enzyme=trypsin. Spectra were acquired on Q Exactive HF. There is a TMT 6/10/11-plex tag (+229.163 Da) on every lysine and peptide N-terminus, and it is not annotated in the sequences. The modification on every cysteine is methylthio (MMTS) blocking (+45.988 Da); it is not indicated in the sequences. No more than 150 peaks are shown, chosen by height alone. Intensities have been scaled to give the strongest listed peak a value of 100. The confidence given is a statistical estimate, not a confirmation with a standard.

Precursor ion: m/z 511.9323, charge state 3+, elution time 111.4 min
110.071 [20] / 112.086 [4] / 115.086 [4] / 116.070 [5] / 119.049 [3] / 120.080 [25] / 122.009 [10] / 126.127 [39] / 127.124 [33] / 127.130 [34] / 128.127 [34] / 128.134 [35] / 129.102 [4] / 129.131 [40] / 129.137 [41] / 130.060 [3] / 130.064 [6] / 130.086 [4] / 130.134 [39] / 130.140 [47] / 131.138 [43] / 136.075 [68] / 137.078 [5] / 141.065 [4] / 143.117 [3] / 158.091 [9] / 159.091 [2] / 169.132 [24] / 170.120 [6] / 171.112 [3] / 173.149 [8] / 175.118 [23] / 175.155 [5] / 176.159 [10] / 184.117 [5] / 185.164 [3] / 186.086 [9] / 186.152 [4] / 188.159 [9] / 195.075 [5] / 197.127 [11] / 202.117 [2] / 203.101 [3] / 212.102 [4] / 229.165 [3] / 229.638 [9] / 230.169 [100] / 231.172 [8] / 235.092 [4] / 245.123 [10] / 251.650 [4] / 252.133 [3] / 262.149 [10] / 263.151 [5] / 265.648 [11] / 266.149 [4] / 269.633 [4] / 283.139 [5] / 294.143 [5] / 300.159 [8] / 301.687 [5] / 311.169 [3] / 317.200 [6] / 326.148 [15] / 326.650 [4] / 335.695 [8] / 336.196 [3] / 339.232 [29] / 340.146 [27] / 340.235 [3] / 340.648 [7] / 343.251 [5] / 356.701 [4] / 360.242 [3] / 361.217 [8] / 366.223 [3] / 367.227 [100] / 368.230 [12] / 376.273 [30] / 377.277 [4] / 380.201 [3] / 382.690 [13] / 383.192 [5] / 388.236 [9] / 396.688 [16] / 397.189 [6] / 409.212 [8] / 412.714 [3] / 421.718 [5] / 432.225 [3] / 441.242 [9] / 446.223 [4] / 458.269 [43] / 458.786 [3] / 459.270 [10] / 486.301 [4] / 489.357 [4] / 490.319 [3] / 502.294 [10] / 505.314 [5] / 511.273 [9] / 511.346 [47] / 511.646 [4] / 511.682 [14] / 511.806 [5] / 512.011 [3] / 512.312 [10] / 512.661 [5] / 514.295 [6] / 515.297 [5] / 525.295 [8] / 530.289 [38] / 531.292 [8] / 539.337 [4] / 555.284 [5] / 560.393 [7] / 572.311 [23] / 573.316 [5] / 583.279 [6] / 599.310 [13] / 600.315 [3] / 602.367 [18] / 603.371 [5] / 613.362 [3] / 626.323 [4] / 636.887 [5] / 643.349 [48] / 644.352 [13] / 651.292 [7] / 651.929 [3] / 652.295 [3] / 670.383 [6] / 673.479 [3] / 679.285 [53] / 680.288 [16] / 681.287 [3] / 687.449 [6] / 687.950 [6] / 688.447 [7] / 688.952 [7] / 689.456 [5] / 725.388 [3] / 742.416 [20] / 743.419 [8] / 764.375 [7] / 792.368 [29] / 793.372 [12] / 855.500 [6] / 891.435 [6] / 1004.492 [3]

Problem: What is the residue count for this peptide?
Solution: 11 residues long.

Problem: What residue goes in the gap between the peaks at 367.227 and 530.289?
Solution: Subtraction gives 163.062, which matches the residue mass of tyrosine (Y) (163.063).

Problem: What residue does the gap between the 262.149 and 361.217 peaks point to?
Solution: For a gap of 99.068, the match is valine (V), with residue mass 99.068.

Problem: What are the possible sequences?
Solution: HYCIVANPVSR
Chance of being right: 99%

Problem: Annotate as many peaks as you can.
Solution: 175.12 is y1, 262.15 is y2, 361.22 is y3, 458.27 is y4, 229.64 is y4++, 572.31 is y5, 643.35 is y6, 742.42 is y7, 855.50 is y8, 1004.49 is y9, 367.23 is b1, 184.12 is b1++, 530.29 is b2, 265.65 is b2++, 679.29 is b3, 340.15 is b3++, 792.37 is b4, 396.69 is b4++, 891.44 is b5, 446.22 is b5++, 158.09 is y1-NH3, 245.12 is y2-NH3, 441.24 is y4-NH3, 555.28 is y5-NH3, 626.32 is y6-NH3, 725.39 is y7-NH3, 339.23 is a1, 502.29 is a2, 651.29 is a3, 764.38 is a4, 143.12 is internal VA-CO, 169.13 is internal PV-CO, 171.11 is internal VA, 186.09 is internal AN, 197.13 is internal PV, 212.10 is internal NP, 283.14 is internal ANP, 311.17 is internal NPV, 110.07 is immonium H, 112.09 is immonium R-NH3, 136.08 is immonium Y, 230.17 is tag ion, 126.13 is reporter, 127.12 is reporter, 127.13 is reporter, 128.13 is reporter, 128.13 is reporter, 129.13 is reporter, 129.14 is reporter, 130.13 is reporter, 130.14 is reporter, 131.14 is reporter, 137.08 is immonium Y 13C, 231.17 is tag ion 13C, 266.15 is b2++ 13C, 340.24 is a1 13C, 340.65 is b3++ 13C, 368.23 is b1 13C, 397.19 is b4++ 13C, 459.27 is y4 13C, 531.29 is b2 13C, 573.32 is y5 13C, 644.35 is y6 13C, 652.30 is a3 13C, 680.29 is b3 13C, 681.29 is b3 13C2, 743.42 is y7 13C, 793.37 is b4 13C

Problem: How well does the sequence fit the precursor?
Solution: Calculated m/z 511.9338 implies an error of -2.9 ppm.

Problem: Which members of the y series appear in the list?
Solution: y1, y2, y3, y4, y5, y6, y7, y8 and y9.